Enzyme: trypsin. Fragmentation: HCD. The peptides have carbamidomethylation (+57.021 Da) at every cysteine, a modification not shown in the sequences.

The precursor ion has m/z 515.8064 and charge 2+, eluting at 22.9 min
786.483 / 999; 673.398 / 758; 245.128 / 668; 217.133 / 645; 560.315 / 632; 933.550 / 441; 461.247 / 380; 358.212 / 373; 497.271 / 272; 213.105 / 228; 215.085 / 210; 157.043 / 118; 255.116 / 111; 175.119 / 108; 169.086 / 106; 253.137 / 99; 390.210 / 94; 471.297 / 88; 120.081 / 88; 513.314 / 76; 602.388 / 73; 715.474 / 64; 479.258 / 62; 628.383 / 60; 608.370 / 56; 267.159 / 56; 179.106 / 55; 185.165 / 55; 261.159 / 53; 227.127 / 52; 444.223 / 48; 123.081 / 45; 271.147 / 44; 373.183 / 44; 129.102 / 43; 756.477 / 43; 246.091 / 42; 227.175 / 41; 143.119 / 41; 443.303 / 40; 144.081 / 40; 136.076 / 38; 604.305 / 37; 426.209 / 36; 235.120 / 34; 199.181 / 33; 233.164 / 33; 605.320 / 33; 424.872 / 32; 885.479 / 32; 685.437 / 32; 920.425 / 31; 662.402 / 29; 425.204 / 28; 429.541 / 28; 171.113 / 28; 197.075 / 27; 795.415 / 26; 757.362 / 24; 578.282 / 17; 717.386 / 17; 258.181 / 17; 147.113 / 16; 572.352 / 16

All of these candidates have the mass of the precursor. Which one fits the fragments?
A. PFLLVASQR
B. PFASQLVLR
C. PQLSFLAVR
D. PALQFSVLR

Option A.

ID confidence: 99%
Interpreted peaks: 120.081 Imm-F, 143.119 VA-CO internal, 171.113 VA internal, 175.119 y1, 199.181 LL-CO internal, 217.133 a2, 227.175 LL internal, 233.164 FL-CO internal, 245.128 b2, 261.159 FL internal, 358.212 b3, 373.183 y3-NH3, 390.210 y3, 443.303 a4, 444.223 y4-NH3, 461.247 y4, 471.297 b4, 560.315 y5, 673.398 y6, 786.483 y7, 933.550 y8
Looks chimeric with: GGMALALAVTK (2+), giving 147.113 y1, 246.091 b3, 602.388 y6, 715.474 y7, 885.479 b10